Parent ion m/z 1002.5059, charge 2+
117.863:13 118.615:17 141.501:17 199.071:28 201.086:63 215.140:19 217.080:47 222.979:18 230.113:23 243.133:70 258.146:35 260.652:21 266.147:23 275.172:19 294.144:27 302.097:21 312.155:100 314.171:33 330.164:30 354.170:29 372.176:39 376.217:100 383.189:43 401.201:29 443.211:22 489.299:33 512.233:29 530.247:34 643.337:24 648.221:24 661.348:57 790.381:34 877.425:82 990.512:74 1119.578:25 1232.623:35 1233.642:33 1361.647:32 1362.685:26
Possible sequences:
* ESLAELELELSEGDITQK - almost certain
PTMs: none | Formula: C85H142N20O35 | Share of listed intensity explained: 80% | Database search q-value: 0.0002 | Measured neutral mass: 2002.997 Da
Annotated peaks: 199.071 -> b(2)-H2O | 201.086 -> int AE | 217.080 -> b(2) | 230.113 -> int TQ | 243.133 -> int EL | 258.146 -> y(2)-NH3 | 275.172 -> y(2) | 302.097 -> int EGD | 312.155 -> b(3)-H2O | 314.171 -> int LAE | 330.164 -> b(3) | 372.176 -> int ELE | 376.217 -> y(3) | 383.189 -> b(4)-H2O | 401.201 -> b(4) | 443.211 -> int AELE | 489.299 -> y(4) | 512.233 -> b(5)-H2O | 530.247 -> b(5) | 643.337 -> b(6) | 661.348 -> y(6) | 790.381 -> y(7) | 877.425 -> y(8) | 990.512 -> y(9) | 1232.623 -> y(11) | 1361.647 -> y(12)

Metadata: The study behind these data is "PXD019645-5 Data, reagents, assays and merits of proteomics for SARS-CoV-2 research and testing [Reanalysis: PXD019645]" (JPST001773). For digestion, trypsin was used. The spectra were recorded on Orbitrap Fusion Lumos.